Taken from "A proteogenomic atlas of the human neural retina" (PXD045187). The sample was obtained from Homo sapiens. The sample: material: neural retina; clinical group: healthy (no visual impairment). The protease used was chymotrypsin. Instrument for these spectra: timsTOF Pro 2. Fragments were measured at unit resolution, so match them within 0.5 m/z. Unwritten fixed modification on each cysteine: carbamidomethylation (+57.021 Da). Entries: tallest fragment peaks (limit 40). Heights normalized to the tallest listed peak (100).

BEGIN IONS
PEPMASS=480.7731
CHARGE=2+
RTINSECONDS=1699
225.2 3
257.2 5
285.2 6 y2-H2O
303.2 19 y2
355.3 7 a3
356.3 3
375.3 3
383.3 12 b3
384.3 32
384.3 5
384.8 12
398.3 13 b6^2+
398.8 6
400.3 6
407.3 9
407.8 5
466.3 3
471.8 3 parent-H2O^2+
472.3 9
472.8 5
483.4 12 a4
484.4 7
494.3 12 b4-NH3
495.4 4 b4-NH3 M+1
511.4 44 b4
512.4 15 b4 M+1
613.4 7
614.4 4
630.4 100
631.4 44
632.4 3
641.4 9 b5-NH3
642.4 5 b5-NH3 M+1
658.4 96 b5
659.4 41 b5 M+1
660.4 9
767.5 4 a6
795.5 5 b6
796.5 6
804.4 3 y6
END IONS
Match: RLIQFHF
Assignment confidence: high, 99%
Monoisotopic mass: 959.5341 Da; Mass error: -2.6 ppm; Backbone bonds with an ion: 5 of 6; Source protein: Carbonic anhydrase 2 (CA2, P00918); Protein positions: 89-95; Precursor neutral mass: 959.532 Da